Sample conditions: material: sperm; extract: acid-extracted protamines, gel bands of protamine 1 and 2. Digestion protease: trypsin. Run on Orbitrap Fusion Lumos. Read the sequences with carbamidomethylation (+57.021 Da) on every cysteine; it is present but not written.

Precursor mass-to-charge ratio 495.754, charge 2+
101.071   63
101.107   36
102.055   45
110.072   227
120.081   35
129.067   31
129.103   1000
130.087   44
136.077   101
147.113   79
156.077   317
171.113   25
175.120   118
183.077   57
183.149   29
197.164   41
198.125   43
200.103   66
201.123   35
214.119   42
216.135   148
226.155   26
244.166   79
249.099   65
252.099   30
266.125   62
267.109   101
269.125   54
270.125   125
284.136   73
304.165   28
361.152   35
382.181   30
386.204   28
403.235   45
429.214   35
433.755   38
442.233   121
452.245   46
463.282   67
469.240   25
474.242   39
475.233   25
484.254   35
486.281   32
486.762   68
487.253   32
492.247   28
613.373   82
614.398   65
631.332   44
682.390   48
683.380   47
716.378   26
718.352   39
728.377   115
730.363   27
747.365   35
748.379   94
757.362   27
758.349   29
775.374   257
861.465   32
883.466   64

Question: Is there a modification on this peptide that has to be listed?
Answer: Negative.

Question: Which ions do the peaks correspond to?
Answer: 101.07 imm(Q) | 101.11 imm(K) | 110.07 imm(H) | 120.08 imm(F) | 156.08 y1 | 198.13 b2-H2O | 216.14 b2 | 266.13 y2-H2O | 267.11 y2-NH3 | 284.14 y2 | 452.25 y8 2+ | 484.25 y4 | 631.33 y5 | 718.35 y6 | 757.36 y7-H2O | 758.35 y7-NH3 | 775.37 y7

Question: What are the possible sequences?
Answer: SKGSFSIQH - 99%

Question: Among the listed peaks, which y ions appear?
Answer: y1, y2, y4, y5, y6, y7 and y8.

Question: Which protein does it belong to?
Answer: Semenogelin-2 (SEMG2, Q02383), residues 59 to 67.

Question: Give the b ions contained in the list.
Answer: b2.